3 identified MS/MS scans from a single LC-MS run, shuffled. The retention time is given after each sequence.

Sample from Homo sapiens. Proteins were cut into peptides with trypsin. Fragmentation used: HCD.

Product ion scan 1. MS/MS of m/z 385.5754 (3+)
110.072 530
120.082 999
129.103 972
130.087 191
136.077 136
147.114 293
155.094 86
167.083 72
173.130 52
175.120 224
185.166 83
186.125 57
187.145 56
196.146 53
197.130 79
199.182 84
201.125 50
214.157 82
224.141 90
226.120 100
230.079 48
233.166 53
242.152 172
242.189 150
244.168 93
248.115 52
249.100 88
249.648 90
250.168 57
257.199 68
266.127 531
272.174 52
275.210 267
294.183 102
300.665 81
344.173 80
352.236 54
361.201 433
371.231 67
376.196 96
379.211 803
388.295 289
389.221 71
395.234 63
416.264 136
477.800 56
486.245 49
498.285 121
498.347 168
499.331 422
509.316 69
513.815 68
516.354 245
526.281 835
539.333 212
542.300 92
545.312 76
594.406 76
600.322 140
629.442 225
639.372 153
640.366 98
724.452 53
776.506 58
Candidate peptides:
* HQLFLQLKK (very high, 99%)
Peak assignments:
- 147.114: y1
- 275.210: y2
- 388.295: y3
- 516.354: y4
- 629.442: y5
- 776.506: y6
- 266.127: b2
- 379.211: b3
- 526.281: b4
- 639.372: b5
- 129.103: y1-18
- 130.087: y1-17
- 257.199: y2-18
- 498.347: y4-18
- 499.331: y4-17
- 250.168: y4-17^2
- 248.115: b2-18
- 249.100: b2-17
- 361.201: b3-18
- 498.285: a4
- 214.157: int. QL-28
- 242.152: int. QL
- 242.189: int. LK
- 389.221: int. QLF
- 110.072: imm. H
- 120.082: imm. F
tR = 41.2 min

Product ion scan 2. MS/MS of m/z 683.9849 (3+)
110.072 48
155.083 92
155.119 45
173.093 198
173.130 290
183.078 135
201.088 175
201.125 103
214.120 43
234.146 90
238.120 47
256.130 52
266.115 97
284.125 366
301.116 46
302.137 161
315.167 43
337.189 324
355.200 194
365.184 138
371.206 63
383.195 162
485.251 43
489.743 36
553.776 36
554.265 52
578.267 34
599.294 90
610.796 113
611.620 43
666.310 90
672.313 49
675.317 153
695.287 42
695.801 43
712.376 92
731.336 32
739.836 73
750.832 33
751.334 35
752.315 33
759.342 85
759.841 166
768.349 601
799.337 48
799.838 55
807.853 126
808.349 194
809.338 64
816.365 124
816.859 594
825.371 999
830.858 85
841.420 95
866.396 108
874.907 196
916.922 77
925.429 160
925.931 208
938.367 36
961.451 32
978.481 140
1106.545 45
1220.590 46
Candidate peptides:
* EATVNGEENGAHEINNHSK (very high, 99%)
Peak assignments:
- 234.146: y2
- 371.206: y3
- 485.251: y4
- 599.294: y5
- 712.376: y6
- 841.420: y7
- 978.481: y8
- 489.743: y8^2
- 1106.545: y10
- 553.776: y10^2
- 1220.590: y11
- 610.796: y11^2
- 675.317: y12^2
- 739.836: y13^2
- 768.349: y14^2
- 825.371: y15^2
- 874.907: y16^2
- 925.429: y17^2
- 201.088: b2
- 302.137: b3
- 961.451: y8-17
- 666.310: y12-18^2
- 759.342: y14-18^2
- 759.841: y14-17^2
- 816.365: y15-18^2
- 816.859: y15-17^2
- 866.396: y16-17^2
- 916.922: y17-17^2
- 183.078: b2-18
- 284.125: b3-18
- 383.195: b4-18
- 554.265: b6-18
- 173.093: a2
- 173.130: int. TV-28
- 201.125: int. TV
- 214.120: int. VN
- 301.116: int. NGE
- 315.167: int. TVN
- 110.072: imm. H
- 925.931: y17^2 iso1
tR = 29.8 min

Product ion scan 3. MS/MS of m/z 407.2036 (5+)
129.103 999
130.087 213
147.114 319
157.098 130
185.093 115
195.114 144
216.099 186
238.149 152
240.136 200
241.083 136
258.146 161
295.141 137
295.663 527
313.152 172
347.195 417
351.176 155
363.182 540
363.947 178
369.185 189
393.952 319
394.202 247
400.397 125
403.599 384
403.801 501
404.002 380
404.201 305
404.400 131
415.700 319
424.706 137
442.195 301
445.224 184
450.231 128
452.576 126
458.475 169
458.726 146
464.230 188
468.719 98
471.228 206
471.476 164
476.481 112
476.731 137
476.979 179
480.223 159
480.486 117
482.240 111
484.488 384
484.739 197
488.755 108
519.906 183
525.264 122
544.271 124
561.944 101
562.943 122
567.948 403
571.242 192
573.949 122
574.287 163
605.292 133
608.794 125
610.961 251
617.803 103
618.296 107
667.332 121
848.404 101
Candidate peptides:
* PSQEEKVEEKEEDKAEK (very high, 99%)
Peak assignments:
- 147.114: y1
- 347.195: y3
- 238.149: y4^2
- 295.663: y5^2
- 848.404: y7
- 424.706: y7^2
- 488.755: y8^2
- 369.185: y9^3
- 617.803: y10^2
- 667.332: y11^2
- 445.224: y11^3
- 573.949: y14^3
- 185.093: b2
- 313.152: b3
- 442.195: b4
- 571.242: b5
- 464.230: b8^2
- 519.906: b13^3
- 129.103: y1-18
- 130.087: y1-17
- 258.146: y2-18
- 351.176: y6-18^2
- 415.700: y7-18^2
- 544.271: y9-18^2
- 608.794: y10-18^2
- 295.141: b3-18
- 157.098: a2
- 403.599: precursor-18^5
- 403.801: precursor-17^5
- 216.099: int. SQ
- 404.002: precursor-17^5 iso1
- 404.201: precursor-17^5 iso2
- 404.400: precursor-17^5 iso3
- 574.287: y14^3 iso1
tR = 28.0 min